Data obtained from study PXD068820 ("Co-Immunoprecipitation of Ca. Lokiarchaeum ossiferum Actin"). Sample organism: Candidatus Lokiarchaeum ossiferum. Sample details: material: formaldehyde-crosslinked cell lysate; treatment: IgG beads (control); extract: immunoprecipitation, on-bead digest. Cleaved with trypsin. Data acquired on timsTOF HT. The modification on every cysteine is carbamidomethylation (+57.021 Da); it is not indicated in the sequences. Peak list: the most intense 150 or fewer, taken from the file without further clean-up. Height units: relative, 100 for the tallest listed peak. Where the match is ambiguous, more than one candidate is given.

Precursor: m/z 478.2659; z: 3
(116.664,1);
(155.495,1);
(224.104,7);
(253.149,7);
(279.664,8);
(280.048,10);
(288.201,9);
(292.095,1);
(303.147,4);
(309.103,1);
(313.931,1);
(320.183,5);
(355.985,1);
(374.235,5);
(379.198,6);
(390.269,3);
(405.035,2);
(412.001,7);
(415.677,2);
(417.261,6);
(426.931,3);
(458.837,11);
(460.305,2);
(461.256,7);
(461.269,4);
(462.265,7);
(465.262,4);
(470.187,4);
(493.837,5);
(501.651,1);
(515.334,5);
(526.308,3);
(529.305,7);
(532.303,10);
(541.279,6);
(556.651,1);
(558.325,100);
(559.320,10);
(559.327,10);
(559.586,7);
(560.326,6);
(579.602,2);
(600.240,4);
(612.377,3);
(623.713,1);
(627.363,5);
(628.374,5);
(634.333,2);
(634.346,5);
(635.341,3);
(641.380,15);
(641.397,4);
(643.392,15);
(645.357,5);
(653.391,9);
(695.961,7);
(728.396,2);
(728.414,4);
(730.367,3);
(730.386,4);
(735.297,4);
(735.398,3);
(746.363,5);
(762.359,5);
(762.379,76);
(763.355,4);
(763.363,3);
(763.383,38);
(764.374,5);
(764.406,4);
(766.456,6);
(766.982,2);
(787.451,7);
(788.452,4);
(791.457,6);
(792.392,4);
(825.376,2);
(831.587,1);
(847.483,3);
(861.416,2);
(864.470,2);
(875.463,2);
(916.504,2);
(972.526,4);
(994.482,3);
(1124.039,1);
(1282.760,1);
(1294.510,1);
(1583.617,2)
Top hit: IRFDTELPSINK 0.85
PTMs: none | Calculated monoisotopic mass: 1431.7722 Da | Cleavages seen: 5 of 11 | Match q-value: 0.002 | From protein: ATP-dependent endonuclease (NEF87_000455, A0ABY6HKX1) | Observed mass: 1431.776 Da | Order taken from the database: I1-F3, D4-E6, I10-K12
Peaks accounted for:
* 374.24 = y(3)
* 461.27 = y(4)
* 558.33 = y(5)
* 279.66 = y(5)(2+)
* 417.26 = b(3)
* 762.38 = b(6)
* 875.46 = b(7)
* 972.53 = b(8)
* 653.39 = y(6)-H2O
* 559.33 = y(5) 13C
* 560.33 = y(5) 13C2
* 763.38 = b(6) 13C